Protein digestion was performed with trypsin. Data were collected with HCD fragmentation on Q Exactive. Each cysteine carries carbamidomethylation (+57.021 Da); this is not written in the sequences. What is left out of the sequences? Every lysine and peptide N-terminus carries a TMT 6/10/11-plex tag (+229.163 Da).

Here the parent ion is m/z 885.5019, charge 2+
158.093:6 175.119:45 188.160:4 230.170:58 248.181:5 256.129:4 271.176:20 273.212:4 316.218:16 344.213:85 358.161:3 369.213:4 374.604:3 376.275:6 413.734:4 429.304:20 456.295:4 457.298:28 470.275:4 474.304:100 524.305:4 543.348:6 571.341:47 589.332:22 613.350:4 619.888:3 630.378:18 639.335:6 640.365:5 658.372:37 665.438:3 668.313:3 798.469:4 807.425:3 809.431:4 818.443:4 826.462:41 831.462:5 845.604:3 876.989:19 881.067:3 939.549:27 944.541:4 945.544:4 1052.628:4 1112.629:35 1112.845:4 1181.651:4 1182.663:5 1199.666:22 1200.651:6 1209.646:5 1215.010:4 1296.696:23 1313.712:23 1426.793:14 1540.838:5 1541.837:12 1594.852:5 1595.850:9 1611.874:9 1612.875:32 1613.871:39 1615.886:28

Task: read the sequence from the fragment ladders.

Precursor m/z 885.5019 at 2+ works out to 1768.989 Da neutral mass.

For the y series, read from the C-terminus and start from water plus a proton (19.018):
y1 175.119: +156.101 = R
y(n) 474.304: +299.185 = a gap, left open
y(n) 589.332: +115.028 = D
y(n) 831.462: +242.130 = a gap that could be E + L/I
y(n) 944.541: +113.079 = L/I
y(n) 1112.629: +168.088 = a gap that could be A + P
y(n) 1199.666: +87.037 = S
y(n) 1313.712: +114.046 = N
y(n) 1426.793: +113.081 = L/I
From the end of the y ladder to the whole peptide (MH+): 343.20 = N with the terminal +229.16

From the N-terminus, the b series, with one proton (1.007) as its origin:
b1 344.213: +343.206 = N with the terminal +229.16
b2 457.298: +113.085 = L/I
b3 571.341: +114.043 = N
b4 658.372: +87.031 = S
b6 826.462: +168.090 = a gap that could be A + P
b7 939.549: +113.087 = L/I
b8 1052.628: +113.079 = L/I
b10 1296.696: +244.068 = a gap that could be D + E

Between the cleavages of b 1052.628 and y 589.332, by the precursor mass: 129.04 = E

Partial sequence: NLNS<168.090>LLED<299.185>R. Each L may be isoleucine.

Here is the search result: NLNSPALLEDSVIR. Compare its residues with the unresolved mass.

PA accounts for the 168.090 gap (calc. 168.090).
SVI accounts for the 299.185 gap (calc. 299.185).
Peptide mass: 1768.989 Da (calculated).

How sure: 99%
Labelled peaks: y4 (474.304), b1 (344.213), tag ion (230.170), b3 (571.341), y1 (175.119), b6 (826.462), b4 (658.372), y10 (1112.629), b2 (457.298), b7 (939.549), y12 (1313.712), b10 (1296.696), y5 (589.332), y11 (1199.666), a2 (429.304), y2-NH3 (271.176), prec-NH3++ (876.989), a4 (630.378), a1 (316.218), y13 (1426.793), a3 (543.348), internal PALLED (639.335), y1-NH3 (158.093), y7 (831.462), b4-H2O (640.365), b6-NH3 (809.431), b8 (1052.628), y8 M+1 (945.544), a6 (798.469), internal PALLE (524.305), y8 (944.541), y4-H2O (456.295), internal SPAL (369.213), internal SPA (256.129), internal LED (358.161)